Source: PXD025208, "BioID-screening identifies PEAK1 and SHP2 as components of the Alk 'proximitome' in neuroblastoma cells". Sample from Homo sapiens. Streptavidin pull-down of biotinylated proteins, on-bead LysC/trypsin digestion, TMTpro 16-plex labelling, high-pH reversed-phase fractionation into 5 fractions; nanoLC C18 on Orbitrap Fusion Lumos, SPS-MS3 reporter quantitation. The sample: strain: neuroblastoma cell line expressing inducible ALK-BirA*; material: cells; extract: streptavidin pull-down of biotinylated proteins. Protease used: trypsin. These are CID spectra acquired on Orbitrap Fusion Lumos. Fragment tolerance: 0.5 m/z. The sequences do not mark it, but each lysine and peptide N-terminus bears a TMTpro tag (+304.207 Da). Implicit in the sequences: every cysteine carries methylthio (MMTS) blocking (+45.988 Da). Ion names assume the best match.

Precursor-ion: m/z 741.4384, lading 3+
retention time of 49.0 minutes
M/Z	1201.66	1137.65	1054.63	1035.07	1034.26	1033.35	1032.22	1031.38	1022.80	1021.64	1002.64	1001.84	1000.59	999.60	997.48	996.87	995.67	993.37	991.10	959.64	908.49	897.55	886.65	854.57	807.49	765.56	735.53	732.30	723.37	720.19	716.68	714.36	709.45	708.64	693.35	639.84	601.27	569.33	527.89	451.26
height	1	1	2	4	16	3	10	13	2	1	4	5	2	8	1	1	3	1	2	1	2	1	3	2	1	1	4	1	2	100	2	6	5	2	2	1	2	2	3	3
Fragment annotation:
y4^2 527.89
b11^2 886.65
parent-H2O^3 735.53
Top candidate: SSTINTIM(ox)GNKK
Match confidence: 0.90
Other candidates: none in contention
Calculated monoisotopic mass: 2221.2922 Da; Explained intensity: 4%; From protein: Large subunit GTPase 1 homolog (LSG1, Q9H089); Protein positions: 400-411; Precursor neutral mass: 2221.293 Da; Order not fixed by the main ion series: S1-M8, G9-K11